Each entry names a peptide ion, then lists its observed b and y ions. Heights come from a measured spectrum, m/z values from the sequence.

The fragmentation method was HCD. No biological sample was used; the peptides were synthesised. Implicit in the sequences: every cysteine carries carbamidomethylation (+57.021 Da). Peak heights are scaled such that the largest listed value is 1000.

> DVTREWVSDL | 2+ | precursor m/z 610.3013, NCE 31
886.442: 1000 [b(7)] / 247.129: 690 [y(2)] / 787.373: 680 [b(6)] / 132.102: 530 [y(1)] / 1088.501: 500 [b(9)] /
973.474: 460 [b(8)] / 334.161: 260 [y(3)] / 1005.500: 240 [y(8)] / 601.294: 230 [b(5)] / 215.103: 180 [b(2)] /
394.190: 100 [b(6)++] / 472.251: 100 [b(4)] / 316.150: 90 [b(3)] / 443.725: 60 [b(7)++] / 487.241: 50 [b(8)++] /
433.229: 40 [y(4)]

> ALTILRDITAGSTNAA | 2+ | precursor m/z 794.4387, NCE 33
1068.641: 1000 [b(10)] / 1125.663: 860 [b(11)] / 896.556: 710 [b(8)] / 997.604: 710 [b(9)] / 749.915: 660 [b(15)++] /
783.472: 530 [b(7)] / 185.128: 460 [b(2)] / 1212.695: 450 [b(12)] / 286.176: 370 [b(3)] / 1313.742: 330 [b(13)] /
161.092: 270 [y(2)] / 668.445: 260 [b(6)] / 275.135: 220 [y(3)] / 1076.533: 200 [y(11)] / 1189.617: 180 [y(12)] /
520.236: 140 [y(6)] / 399.260: 110 [b(4)] / 499.306: 110 [b(9)++] / 1427.785: 110 [b(14)] / 714.396: 100 [b(14)++] /
591.273: 80 [y(7)] / 376.183: 70 [y(4)] / 1403.749: 70 [y(14)] / 563.335: 60 [b(11)++] / 606.851: 50 [b(12)++]

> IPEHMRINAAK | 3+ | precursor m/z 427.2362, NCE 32
583.809: 1000 [y(10)++] / 470.761: 670 [y(8)++] / 535.282: 390 [y(9)++] / 147.113: 360 [y(1)] / 218.150: 130 [y(2)] /
803.456: 130 [y(7)] / 940.515: 130 [y(8)] / 402.231: 70 [y(7)++] / 289.187: 50 [y(3)] / 672.415: 50 [y(6)] /
403.230: 40 [y(4)] / 531.779: 40 [b(9)++] / 1069.557: 40 [y(9)] / 211.144: 30 [b(2)] / 516.314: 30 [y(5)] /
496.261: 20 [b(8)++] / 336.711: 10 [y(6)++]

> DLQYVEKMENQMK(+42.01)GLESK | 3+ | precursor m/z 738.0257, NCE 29
928.450: 1000 [y(15)++] / 846.918: 550 [y(14)++] / 797.384: 430 [y(13)++] / 229.118: 410 [b(2)] / 533.293: 360 [y(5)] /
703.398: 330 [y(6)] / 357.177: 310 [b(3)] / 834.439: 290 [y(7)] / 732.863: 260 [y(12)++] / 992.479: 260 [y(16)++] /
234.145: 250 [y(2)] / 1076.541: 170 [y(9)] / 520.240: 150 [b(4)] / 1336.624: 150 [y(11)] / 363.187: 120 [y(3)] /
1205.583: 120 [y(10)] / 147.113: 110 [y(1)] / 476.271: 50 [y(4)] / 962.498: 40 [y(8)] / 1007.487: 40 [b(8)] /
748.351: 30 [b(6)]

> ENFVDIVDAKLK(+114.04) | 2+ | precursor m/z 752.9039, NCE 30
1015.578: 1000 [y(8)] / 787.467: 920 [y(6)] / 244.093: 850 [b(2)] / 391.161: 830 [b(3)] / 688.399: 760 [y(5)] /
573.372: 540 [y(4)] / 900.551: 330 [y(7)] / 374.240: 320 [y(2)] / 1114.647: 320 [y(9)] / 502.335: 300 [y(3)] /
261.156: 240 [y(1)] / 605.257: 170 [b(5)] / 490.230: 120 [b(4)] / 718.341: 110 [b(6)] / 1261.715: 80 [y(10)] /
631.361: 30 [y(10)++] / 817.409: 30 [b(7)] / 1244.652: 30 [b(11)] / 1003.473: 10 [b(9)]